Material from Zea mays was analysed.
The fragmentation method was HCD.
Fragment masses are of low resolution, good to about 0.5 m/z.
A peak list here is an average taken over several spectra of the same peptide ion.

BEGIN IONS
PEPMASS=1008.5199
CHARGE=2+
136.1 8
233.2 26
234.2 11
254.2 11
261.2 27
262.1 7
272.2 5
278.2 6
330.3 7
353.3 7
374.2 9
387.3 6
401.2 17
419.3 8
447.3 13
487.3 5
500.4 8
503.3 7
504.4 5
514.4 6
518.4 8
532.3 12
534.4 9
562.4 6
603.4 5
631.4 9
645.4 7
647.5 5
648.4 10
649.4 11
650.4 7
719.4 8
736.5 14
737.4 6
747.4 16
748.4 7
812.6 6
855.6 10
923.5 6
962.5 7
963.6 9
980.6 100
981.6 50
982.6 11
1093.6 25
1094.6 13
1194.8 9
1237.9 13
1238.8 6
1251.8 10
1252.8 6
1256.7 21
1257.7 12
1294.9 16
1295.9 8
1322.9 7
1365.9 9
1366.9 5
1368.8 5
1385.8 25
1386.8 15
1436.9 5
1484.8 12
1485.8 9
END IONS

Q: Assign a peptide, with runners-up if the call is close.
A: LFLSAVEYLPFSSDNVSK
Confidence in the match: secure

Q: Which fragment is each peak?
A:
- y9, 980.6
- y9 iso1, 981.6
- b2, 261.2
- a2, 233.2
- y10, 1093.6
- y12, 1385.8
- y11, 1256.7
- y12 iso1, 1386.8
- y7, 736.5
- y4, 447.3
- y10 iso1, 1094.6
- y11 iso1, 1257.7
- y13, 1484.8
- b5, 532.3
- y2, 234.2
- y6, 649.4
- y13 iso1, 1485.8
- b3, 374.2
- y9-17, 963.6
- b6, 631.4
- y7-17, 719.4
- imm. Y, 136.1
- y9-18, 962.5
- b5-18, 514.4
- y5, 562.4
- y7 iso1, 737.4
- b8, 923.5
- y12-17, 1368.8
- a6, 603.4
- b13-18, 1436.9